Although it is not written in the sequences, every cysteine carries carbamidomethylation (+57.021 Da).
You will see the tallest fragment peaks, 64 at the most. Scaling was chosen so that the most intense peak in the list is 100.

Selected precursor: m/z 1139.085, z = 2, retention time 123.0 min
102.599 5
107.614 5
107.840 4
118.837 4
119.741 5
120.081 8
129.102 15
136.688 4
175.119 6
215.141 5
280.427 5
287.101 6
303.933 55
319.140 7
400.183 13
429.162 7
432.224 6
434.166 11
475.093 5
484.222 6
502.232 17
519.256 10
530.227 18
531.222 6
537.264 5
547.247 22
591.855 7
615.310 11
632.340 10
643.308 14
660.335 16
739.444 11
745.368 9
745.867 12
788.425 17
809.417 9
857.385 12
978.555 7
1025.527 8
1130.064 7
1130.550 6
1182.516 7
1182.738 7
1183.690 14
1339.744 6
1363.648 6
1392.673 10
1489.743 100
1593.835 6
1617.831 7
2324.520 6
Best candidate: LDGNFLKPPIPLDLMMCFR
Posterior probability: 90%
PTMs: only the fixed ones
Molecular formula: C104H165N25O26S3
Monoisotopic mass: 2276.1520 Da
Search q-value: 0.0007
Precursor neutral mass: 2276.155 Da
Residues the ladder does not order: L1-N4, P9-D13, L14-F18
Assignments: 120.081 [Imm-F], 175.119 [y1], 319.140 [internal GNF], 400.183 [b4], 432.224 [internal GNFL], 434.166 [internal DGNF], 519.256 [a5], 530.227 [b5-17], 547.247 [b5], 632.340 [a6], 643.308 [b6-17], 660.335 [b6], 745.368 [y12^2+], 745.867 [y12^2+ iso1], 788.425 [b7], 809.417 [y13^2+], 857.385 [y6], 1130.064 [precursor-18^2+], 1130.550 [precursor-17^2+], 1392.673 [y11], 1489.743 [y12], 1617.831 [y13]

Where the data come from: Taxon: Mus musculus. Enzyme: trypsin. Which instrument and fragmentation? Q Exactive HF-X and HCD.